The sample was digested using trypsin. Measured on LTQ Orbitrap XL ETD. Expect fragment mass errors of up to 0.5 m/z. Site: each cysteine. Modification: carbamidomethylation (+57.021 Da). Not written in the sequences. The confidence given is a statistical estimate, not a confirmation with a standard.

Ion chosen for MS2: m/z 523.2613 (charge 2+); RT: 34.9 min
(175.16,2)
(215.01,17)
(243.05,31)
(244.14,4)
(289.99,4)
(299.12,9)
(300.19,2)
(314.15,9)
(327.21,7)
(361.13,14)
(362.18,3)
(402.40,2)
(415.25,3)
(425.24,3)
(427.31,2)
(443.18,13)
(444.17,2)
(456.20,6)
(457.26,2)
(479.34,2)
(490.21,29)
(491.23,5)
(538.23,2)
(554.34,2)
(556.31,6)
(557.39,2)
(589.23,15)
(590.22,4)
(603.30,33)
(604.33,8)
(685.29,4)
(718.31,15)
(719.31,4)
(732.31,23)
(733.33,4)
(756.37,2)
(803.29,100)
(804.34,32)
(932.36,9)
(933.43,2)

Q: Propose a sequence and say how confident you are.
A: IEAELEADR (99%)

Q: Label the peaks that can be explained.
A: [(803.29, "y7"), (603.30, "y5"), (804.34, "y7 isotope"), (243.05, "b2"), (490.21, "y4"), (732.31, "y6"), (215.01, "a2"), (361.13, "y3"), (443.18, "b4"), (932.36, "y8"), (314.15, "b3"), (604.33, "y5 isotope"), (556.31, "b5"), (491.23, "y4 isotope"), (733.33, "y6 isotope"), (289.99, "y2"), (685.29, "b6"), (425.24, "b4-H2O"), (362.18, "y3 isotope"), (415.25, "a4"), (444.17, "b4 isotope"), (933.43, "y8 isotope"), (756.37, "b7"), (402.40, "y7++"), (175.16, "y1"), (557.39, "b5 isotope"), (538.23, "b5-H2O")]

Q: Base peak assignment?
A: The ion observed at m/z 803.29 is y7. It represents the last 7 residues (AELEADR), charge 1+.

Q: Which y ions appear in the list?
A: y1, y2, y3, y4, y5, y6, y7 and y8.

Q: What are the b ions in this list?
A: b2, b3, b4, b5, b6 and b7.